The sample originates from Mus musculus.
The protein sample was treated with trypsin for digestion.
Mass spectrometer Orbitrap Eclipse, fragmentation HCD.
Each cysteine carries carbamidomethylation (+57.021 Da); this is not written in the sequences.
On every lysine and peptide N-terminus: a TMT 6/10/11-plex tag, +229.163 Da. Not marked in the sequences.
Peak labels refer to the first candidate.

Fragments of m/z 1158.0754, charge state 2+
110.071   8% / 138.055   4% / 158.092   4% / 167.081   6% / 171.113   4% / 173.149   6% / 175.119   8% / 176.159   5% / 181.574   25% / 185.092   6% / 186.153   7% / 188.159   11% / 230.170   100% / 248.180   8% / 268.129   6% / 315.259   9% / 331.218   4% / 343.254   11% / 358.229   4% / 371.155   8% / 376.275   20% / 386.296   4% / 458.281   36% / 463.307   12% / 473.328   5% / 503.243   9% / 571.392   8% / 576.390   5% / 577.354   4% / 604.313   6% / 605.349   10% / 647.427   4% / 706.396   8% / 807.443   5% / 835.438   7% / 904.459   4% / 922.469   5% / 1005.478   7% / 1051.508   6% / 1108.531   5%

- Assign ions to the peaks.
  {"y1": 376.275, "y2": 463.307, "y3": 576.390, "y4": 647.427, "y9(2+)": 604.313, "b1": 343.254, "b2": 458.281, "b3": 605.349, "b4": 706.396, "b5": 835.438, "b6": 922.469, "b7": 1051.508, "b8": 1108.531, "b6-18": 904.459, "a1": 315.259, "a3": 577.354, "a5": 807.443, "int. SEGP": 371.155, "cleaved tag": 230.170}

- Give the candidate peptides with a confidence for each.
  LDFTESEGPCSSEALSK
Estimated confidence: 0.99

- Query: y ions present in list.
  y1, y2, y3, y4 and y9.

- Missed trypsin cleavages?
  Missed sites: 0.

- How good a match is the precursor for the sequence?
  The error is -1.8 ppm, given a calculated m/z of 1158.0775.

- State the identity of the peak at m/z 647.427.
  Identity of m/z 647.427: y4 - the last 4 residues (ALSK), charge 1+.